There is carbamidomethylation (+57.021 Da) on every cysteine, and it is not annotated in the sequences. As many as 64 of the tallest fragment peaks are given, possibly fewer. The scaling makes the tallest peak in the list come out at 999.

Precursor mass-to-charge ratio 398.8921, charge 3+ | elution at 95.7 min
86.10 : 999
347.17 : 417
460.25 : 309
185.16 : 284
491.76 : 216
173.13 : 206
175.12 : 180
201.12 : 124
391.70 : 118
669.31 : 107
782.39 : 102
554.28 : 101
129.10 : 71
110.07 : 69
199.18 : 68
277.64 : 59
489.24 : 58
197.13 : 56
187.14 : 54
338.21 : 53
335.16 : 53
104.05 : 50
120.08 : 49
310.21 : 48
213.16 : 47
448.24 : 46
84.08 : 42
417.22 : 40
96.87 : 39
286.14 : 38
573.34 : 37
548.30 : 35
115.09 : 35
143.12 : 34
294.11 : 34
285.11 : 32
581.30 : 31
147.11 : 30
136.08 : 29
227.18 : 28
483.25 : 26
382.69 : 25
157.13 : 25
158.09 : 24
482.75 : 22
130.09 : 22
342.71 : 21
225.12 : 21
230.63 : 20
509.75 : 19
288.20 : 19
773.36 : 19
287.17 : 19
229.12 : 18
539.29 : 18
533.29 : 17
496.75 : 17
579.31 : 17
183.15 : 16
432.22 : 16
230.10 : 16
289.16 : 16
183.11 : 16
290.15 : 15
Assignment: VISLLDHQNR [very strong]
Elemental formula: C51H87N17O16 | Mass error: +2.3 ppm | Share of listed intensity explained: 62%
Fragment ions: 86.10 imm. L/I, 185.16 a2, 491.76 y8(2+), 173.13 internal IS-CO, 175.12 y1, 201.12 internal IS, 391.70 y6(2+), 669.31 y5, 782.39 y6, 554.28 y4, 110.07 imm. H, 199.18 internal LL-CO, 277.64 y4(2+), 335.16 y5(2+), 213.16 b2, 448.24 y7(2+), 417.22 y3, 548.30 y9(2+), 227.18 internal LL, 483.25 y8-NH3(2+), 382.69 y6-H2O(2+), 158.09 y1-NH3, 482.75 y8-H2O(2+), 229.12 internal LD, 539.29 y9-H2O(2+), 289.16 y2, 183.11 internal IS-H2O

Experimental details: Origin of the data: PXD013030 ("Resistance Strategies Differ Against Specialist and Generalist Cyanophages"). Experimental condition: organism: Synechococcus; treatment: cyanophage infection. The proteins had been digested by trypsin. Measured on Q Exactive (HCD).